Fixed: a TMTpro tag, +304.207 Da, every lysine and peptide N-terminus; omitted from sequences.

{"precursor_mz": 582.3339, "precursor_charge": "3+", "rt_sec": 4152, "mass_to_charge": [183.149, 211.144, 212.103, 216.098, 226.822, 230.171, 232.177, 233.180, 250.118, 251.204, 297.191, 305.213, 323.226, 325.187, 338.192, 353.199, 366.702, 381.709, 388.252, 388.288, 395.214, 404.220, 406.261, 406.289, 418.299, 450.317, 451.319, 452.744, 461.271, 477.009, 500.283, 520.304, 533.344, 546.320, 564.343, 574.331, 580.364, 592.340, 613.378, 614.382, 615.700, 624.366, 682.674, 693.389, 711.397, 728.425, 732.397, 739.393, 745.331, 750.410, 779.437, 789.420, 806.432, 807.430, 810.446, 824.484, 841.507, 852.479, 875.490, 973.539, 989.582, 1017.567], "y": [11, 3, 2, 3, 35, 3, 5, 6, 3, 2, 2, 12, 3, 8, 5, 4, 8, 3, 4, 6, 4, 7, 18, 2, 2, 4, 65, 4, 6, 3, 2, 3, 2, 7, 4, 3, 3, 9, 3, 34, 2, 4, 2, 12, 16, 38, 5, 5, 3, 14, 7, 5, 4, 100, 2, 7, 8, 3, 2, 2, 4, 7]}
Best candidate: TWTGGPLNYK - secure, 99%
PTMs: only the fixed ones | Molecular formula: C69[13C]14H127N15[15N]4O21 | Calculated mass: 1743.9805 Da | Precursor mass error: -0.4 ppm | Explained intensity: 70%
Assignments:
m/z 807.430: b5
m/z 451.319: y1
m/z 728.425: y3
m/z 614.382: y2
m/z 406.261: b1
m/z 711.397: y3-NH3
m/z 750.410: b4
m/z 305.213: whole tag
m/z 693.389: b3
m/z 183.149: int PL-CO
m/z 592.340: b2
m/z 841.507: y4
m/z 325.187: int PLN
m/z 779.437: a5
m/z 1017.567: b7
m/z 824.484: y4-NH3
m/z 461.271: y5-NH3 2+
m/z 789.420: b5-H2O
m/z 732.397: b4-H2O
m/z 564.343: a2
m/z 574.331: b2-H2O
m/z 216.098: int TGG
m/z 211.144: int PL
m/z 212.103: int GGP

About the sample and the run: The protease here was trypsin. These spectra were measured on Orbitrap Fusion Lumos.